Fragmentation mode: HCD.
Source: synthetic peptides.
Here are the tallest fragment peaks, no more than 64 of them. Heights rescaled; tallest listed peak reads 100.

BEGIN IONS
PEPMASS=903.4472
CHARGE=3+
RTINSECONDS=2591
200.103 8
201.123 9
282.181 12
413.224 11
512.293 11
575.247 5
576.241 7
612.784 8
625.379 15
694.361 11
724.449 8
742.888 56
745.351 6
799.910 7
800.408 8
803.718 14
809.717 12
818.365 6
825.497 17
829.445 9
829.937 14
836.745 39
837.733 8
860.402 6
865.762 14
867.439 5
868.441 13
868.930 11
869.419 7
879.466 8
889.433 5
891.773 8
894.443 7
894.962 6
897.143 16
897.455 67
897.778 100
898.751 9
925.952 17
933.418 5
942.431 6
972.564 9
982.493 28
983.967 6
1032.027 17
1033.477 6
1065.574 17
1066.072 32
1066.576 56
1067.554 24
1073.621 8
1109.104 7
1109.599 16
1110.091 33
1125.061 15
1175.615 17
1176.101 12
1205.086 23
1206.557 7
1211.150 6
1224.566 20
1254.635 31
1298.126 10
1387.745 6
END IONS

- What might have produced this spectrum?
  ISVC(cam)DAVLDHNPPGC(cam)TFTVLVHTR
Posterior probability: 99%

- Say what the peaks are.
  201.123 b2, 282.181 b3-H2O, 413.224 y3, 512.293 y4, 575.247 b5, 612.784 b11 2+, 625.379 y5, 694.361 y12 2+, 724.449 y6, 742.888 y13 2+, 745.351 b7, 799.910 y14 2+, 800.408 y14 2+ 13C, 803.718 y21 3+, 818.365 b15 2+, 825.497 y7, 836.745 y22 3+, 868.441 y15 2+, 897.455 precursor-H2O 3+, 897.778 precursor-NH3 3+, 925.952 y16 2+, 933.418 b17-H2O 2+, 942.431 b17 2+, 972.564 y8, 982.493 y17 2+, 1032.027 y18 2+, 1033.477 b19-H2O 2+, 1067.554 y19 2+, 1073.621 y9, 1125.061 y20 2+, 1205.086 y21 2+, 1206.557 b11-H2O, 1224.566 b11, 1298.126 y23 2+